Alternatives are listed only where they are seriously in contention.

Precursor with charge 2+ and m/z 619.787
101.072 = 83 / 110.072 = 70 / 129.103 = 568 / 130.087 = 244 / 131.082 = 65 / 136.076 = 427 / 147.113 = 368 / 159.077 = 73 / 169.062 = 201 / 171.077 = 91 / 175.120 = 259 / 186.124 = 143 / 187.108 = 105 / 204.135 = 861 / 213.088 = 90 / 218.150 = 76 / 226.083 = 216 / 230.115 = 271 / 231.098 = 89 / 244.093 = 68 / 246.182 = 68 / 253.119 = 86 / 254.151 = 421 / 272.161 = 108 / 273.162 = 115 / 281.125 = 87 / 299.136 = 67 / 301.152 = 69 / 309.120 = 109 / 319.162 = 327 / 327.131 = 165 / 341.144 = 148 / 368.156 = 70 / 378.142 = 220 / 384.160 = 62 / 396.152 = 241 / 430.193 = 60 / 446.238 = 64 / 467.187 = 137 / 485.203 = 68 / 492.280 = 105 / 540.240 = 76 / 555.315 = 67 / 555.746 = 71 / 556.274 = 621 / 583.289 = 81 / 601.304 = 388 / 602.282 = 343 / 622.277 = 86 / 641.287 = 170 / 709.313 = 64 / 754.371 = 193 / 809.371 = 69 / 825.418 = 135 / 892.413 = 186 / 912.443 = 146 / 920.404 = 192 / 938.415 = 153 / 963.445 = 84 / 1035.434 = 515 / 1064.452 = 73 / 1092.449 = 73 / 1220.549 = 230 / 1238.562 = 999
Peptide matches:
1. QASSTFSYYGK (possible)
Neutral mass: 1237.559 Da
Fragment annotation: 147.113 = y1 | 204.135 = y2 | 555.746 = y10++ | 622.277 = b6 | 709.313 = b7 | 1035.434 = b9 | 1092.449 = b10 | 129.103 = y1-H2O | 130.087 = y1-NH3 | 186.124 = y2-H2O | 187.108 = y2-NH3 | 101.072 = a1 | 1238.562 = precursor | 136.076 = immonium Y

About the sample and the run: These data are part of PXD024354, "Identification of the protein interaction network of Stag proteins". The sample originates from Homo sapiens. Conditions of this sample: strain: HCT116 RAD21-mAID-mClover OsTIR1; material: chromatin-bound protein immunoprecipitate. The digesting enzyme was trypsin. The mass spectrometer used for acquisition was Q Exactive. Fragments with a clear isotope pattern were recalculated as singly charged ions.